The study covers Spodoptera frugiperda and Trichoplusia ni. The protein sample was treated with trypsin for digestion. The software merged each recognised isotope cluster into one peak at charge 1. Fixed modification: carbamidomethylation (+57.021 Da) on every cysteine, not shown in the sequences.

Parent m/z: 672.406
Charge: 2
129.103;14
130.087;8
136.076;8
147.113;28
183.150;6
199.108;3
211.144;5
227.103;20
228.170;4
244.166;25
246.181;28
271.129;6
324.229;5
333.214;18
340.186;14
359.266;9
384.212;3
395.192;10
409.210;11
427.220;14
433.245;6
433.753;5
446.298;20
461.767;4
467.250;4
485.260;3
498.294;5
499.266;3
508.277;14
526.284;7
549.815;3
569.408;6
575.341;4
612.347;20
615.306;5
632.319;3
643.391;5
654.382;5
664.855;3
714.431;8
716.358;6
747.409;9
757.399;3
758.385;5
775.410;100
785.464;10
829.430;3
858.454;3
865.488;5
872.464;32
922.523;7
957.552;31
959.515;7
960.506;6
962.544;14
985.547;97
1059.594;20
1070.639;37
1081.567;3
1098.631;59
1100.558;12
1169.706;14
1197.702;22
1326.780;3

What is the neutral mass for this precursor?
1342.797 Da, from (m/z − 1.00728) × 2.

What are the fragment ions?
- y1-H2O, 129.103
- y1-NH3, 130.087
- Y immonium, 136.076
- y1, 147.113
- int(PI-CO), 183.150
- int(PI), 211.144
- y2-H2O, 228.170
- y2, 246.181
- int(PII), 324.229
- y3, 359.266
- b4, 499.266
- b9 2+, 549.815
- y5, 569.408
- b5, 612.347
- b6-H2O, 757.399
- b6-NH3, 758.385
- b6, 775.410
- b7, 872.464
- a8, 957.552
- b8, 985.547
- a9, 1070.639
- b9, 1098.631
- a10, 1169.706
- b10, 1197.702

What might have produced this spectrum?
RNVELYPIIVK
Confidence: 99%

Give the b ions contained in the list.
b4, b5, b6, b7, b8, b9 and b10.

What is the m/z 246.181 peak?
The peak at m/z 246.181 comes from y2, that is, the last 2 residues (VK), charge 1+.

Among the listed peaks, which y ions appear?
y1, y2, y3 and y5.

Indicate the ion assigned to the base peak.
m/z 775.410 corresponds to b6, i.e. the first 6 residues (RNVELY), charge 1+.